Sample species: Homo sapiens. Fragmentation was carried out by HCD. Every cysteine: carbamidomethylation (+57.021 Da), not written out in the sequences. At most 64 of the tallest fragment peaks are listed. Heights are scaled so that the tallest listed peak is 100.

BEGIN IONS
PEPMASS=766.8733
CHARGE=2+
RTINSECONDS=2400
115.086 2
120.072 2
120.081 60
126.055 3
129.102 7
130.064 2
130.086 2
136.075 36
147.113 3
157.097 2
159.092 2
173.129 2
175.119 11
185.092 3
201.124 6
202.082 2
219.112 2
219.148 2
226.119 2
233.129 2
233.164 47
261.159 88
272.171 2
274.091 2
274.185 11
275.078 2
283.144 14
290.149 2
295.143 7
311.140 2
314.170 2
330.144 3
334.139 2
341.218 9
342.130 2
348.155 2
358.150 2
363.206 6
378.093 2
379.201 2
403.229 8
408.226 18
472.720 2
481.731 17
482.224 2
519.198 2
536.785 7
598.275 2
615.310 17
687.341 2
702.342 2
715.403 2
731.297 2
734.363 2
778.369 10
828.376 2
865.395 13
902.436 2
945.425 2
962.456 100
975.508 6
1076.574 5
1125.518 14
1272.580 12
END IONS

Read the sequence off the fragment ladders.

The precursor ion (m/z 766.8733, charge 2+) has a neutral mass of 1531.732 Da.

y series, reading in from the C-terminus, initial value water plus a proton (19.018):
y1 175.119: +156.101 = R
y2 274.185: +99.066 = V
y3 403.229: +129.044 = E
y5 615.310: +212.081 = a gap that may be D + P (this step gives no order)
y6 778.369: +163.059 = Y
y7 865.395: +87.026 = S
y8 962.456: +97.061 = P
y9 1125.518: +163.062 = Y
y10 1272.580: +147.062 = F
End of the y ladder to MH+: 260.16 = a gap that may be F + L/I (this step gives no order)

In the b series, reading runs from the N-terminus and begins at a proton (1.007):
b2 261.159: +260.152 = a gap that may be F + L/I (this step gives no order)
b3 408.226: +147.067 = F

Combined: <gap 260.152>FYPSY<gap 212.081>EVR. These steps give only the mass of each gap.

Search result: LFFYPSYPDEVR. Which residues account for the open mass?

260.152: LF, 260.152 by calculation
212.081: PD, 212.080 by calculation
The peptide's calculated mass is 1531.735 Da.

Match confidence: 99%
Annotation:
y8+ 962.46
b2+ 261.16
imm. F 120.08
a2+ 233.16
imm. Y 136.08
b3+ 408.23
y5+ 615.31
y8++ 481.73
y9+ 1125.52
int FY-CO 283.14
y7+ 865.40
y10+ 1272.58
y1+ 175.12
y2+ 274.19
y6+ 778.37
y3+ 403.23
int FF 295.14
int PS 185.09
int YPS-H2O 330.14
int PDE 342.13
y8-NH3+ 945.43
y8-H2O++ 472.72
y5-NH3+ 598.28
int FY 311.14
int YPS 348.16
int PS-CO 157.10